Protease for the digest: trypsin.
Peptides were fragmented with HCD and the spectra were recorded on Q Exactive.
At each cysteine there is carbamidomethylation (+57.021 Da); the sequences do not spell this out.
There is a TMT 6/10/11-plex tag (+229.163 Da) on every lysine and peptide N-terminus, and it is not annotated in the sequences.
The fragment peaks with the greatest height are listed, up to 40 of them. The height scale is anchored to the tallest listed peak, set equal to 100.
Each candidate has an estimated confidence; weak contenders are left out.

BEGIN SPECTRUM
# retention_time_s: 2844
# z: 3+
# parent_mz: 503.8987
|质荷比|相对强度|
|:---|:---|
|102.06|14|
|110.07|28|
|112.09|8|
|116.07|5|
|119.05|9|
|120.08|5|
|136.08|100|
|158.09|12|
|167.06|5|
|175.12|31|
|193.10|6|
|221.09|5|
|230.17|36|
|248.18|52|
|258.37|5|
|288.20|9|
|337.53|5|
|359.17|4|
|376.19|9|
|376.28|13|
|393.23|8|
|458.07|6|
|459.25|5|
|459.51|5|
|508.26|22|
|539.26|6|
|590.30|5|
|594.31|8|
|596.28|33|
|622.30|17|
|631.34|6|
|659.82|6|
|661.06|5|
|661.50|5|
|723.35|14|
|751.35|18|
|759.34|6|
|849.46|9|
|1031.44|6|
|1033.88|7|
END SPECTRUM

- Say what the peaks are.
  y1 +R	175.12
y3 +SN	376.19
y4 +Y	539.26
y5 +G	596.28
y6 +Y	759.34
b1 +Y	393.23
b2 +D	508.26
b3 +N	622.30
b4 +E	751.35
y1-NH3	158.09
y3-NH3	359.17
a3	594.31
a4	723.35
int YG-CO	193.10
int YG	221.09
Imm-E	102.06
Imm-R-NH3	112.09
Imm-Y	136.08
tag ion	230.17

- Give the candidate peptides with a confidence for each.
  YDNEYGYSNR (99%)

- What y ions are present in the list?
  y1, y3, y4, y5 and y6.

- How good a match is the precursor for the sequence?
  The error is +0.5 ppm, given a calculated m/z of 503.8984.

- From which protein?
  Glyceraldehyde-3-phosphate dehydrogenase, testis-specific (Gapdhs, Q64467), residues 418 to 427; the same sequence is also encoded elsewhere (other genes: 4).